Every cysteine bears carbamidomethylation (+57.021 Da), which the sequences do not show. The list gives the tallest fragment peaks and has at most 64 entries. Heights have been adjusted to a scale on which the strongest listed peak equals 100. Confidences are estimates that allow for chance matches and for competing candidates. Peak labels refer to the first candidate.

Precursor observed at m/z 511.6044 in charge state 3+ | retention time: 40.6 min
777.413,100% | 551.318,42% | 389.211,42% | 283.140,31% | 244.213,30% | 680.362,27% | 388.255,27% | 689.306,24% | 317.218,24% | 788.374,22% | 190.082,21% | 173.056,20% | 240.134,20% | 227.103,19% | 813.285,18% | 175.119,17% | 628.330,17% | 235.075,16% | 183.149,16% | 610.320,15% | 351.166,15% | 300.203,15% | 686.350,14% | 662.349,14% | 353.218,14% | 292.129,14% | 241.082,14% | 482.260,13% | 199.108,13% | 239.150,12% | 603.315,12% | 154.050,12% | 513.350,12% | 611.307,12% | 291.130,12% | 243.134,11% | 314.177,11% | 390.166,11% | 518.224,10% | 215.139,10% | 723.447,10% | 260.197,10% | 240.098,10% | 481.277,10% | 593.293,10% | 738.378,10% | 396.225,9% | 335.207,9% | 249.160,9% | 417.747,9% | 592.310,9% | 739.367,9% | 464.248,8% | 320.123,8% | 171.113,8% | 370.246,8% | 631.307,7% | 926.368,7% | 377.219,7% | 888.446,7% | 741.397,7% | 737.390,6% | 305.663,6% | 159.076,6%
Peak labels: 260.197: y2 +LK; 317.218: y3 +G; 388.255: y4 +A; 551.318: y5 +Y; 680.362: y6 +E; 777.413: y7 +P; 389.211: y7(2+); 370.246: b3 +QKL; 628.330: b5 +EE; 662.349: y6-H2O; 888.446: y8-NH3; 239.150: b2-H2O; 240.134: b2-NH3; 353.218: b3-NH3; 481.277: b4-H2O; 482.260: b4-NH3; 610.320: b5-H2O; 611.307: b5-NH3; 305.663: b5-H2O(2+); 738.378: b6-H2O; 739.367: b6-NH3; 171.113: internal GL; 199.108: internal PE-CO; 215.139: internal LE-CO; 227.103: internal PE; 243.134: internal LE; 292.129: internal YAG; 390.166: internal PEY; 518.224: internal QPEY; 631.307: internal PEYAGL
Proposed peptide: QKLEEQPEYAGLK [firm]
Elemental formula: C68H109N17O23
Monoisotopic mass: 1531.7882 Da
Explained intensity: 54%
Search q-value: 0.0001
From protein: Protein transport protein SEC23 (EHI_175480, A0A8U0WPJ2)
Protein positions: 637-649
Observed mass: 1531.791 Da
Stretches of unproven order: Q1-L3, L12-K13

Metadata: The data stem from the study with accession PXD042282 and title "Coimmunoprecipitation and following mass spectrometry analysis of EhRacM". Sample: Entamoeba histolytica HM-1:IMSS. The protease used was trypsin. Mass spectrometer: Orbitrap Fusion Lumos.